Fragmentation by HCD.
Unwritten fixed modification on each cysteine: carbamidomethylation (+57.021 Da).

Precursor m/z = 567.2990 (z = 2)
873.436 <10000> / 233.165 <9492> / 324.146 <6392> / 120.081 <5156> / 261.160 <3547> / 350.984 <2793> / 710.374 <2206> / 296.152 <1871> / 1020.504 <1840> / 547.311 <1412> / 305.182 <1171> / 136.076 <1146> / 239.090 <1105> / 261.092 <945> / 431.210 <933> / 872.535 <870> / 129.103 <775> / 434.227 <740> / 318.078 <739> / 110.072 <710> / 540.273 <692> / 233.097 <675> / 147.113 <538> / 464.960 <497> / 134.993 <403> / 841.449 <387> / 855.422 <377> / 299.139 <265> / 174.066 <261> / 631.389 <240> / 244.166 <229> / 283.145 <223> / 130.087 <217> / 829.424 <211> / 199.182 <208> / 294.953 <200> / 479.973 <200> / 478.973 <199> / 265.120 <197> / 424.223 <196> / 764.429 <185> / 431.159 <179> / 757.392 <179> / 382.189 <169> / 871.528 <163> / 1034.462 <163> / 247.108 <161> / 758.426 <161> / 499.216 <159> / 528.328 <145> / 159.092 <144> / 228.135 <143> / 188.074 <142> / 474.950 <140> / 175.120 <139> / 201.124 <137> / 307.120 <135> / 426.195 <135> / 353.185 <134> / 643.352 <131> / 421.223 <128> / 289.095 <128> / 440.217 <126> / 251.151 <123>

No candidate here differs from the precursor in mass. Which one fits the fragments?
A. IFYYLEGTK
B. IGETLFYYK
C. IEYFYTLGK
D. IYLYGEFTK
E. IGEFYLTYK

IFYYLEGTK, labeled A.

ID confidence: 99%
Fragment ions:
  120.08 imm F
  129.10 y1-H2O
  130.09 y1-NH3
  136.08 imm Y
  147.11 y1
  233.17 a2
  261.16 b2
  305.18 y3
  424.22 b3
  434.23 y4
  440.22 internal YYL
  547.31 y5
  710.37 y6
  829.42 b6
  855.42 y7-H2O
  873.44 y7
  1020.50 y8